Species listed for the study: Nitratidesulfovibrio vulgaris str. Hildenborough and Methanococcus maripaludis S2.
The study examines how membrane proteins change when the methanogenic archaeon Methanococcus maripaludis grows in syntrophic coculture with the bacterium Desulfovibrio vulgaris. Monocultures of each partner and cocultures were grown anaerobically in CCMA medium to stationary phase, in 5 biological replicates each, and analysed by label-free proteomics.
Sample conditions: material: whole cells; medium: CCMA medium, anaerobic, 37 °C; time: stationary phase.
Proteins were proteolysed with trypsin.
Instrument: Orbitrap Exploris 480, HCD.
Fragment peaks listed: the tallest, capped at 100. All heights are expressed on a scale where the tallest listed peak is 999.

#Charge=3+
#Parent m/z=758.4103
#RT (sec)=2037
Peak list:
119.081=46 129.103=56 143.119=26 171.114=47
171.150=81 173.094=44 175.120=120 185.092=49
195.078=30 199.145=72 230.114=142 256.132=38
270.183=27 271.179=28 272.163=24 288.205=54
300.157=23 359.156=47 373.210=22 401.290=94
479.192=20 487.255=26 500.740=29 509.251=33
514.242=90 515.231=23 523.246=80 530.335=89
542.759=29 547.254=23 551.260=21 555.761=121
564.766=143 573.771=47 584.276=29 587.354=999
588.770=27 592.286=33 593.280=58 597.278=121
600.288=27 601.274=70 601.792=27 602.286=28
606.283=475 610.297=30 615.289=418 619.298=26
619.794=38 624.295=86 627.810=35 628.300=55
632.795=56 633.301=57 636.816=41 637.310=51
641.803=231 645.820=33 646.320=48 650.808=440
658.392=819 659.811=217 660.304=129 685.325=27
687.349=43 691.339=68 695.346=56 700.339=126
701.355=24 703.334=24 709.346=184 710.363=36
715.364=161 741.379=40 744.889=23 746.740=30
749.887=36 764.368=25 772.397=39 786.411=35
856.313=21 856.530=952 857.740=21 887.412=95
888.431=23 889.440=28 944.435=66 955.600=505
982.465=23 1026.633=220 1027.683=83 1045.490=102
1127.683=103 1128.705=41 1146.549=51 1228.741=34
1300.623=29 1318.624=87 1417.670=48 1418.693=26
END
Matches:
1. TQEKEVGDGTTTAVVVAGELLR: 99%
Calculated monoisotopic mass: 2272.1911 Da
Intensity explained: 71%
Neutral mass: 2272.209 Da
Stretches of unproven order: T1-Q2, E5-V6
Annotation: y_5 587.354; y_8 856.530; y_6 658.392; y_9 955.600; b_13-18(2+) 650.808; b_12-18(2+) 615.289; y_10 1026.633; b_13(2+) 659.811; b_14(2+) 709.346; b_6 715.364; b_11-18(2+) 564.766; b_2 230.114; b_14-18(2+) 700.339; y_1 175.120; y_11 1127.683; b_10 1045.490; b_8 887.412; y_3 401.290; b_10-18(2+) 514.242; y_4 530.335; b_13 1318.624; b_12(2+) 624.295; internal VV-28 171.150; b_10(2+) 523.246; internal VV 199.145; b_9 944.435; y_2 288.205; b_11 1146.549; b_14 1417.670; b_3 359.156; b_11(2+) 573.771; internal AV 171.114; internal TA 173.094; b_7 772.397; b_15-18(2+) 749.887; y_12 1228.741; b_13-18 1300.623; y_2-17 271.179; internal AVV 270.183; internal AV-28 143.119; b_4 487.255; internal TAV 272.163; internal GEL 300.157; internal TTAV 373.210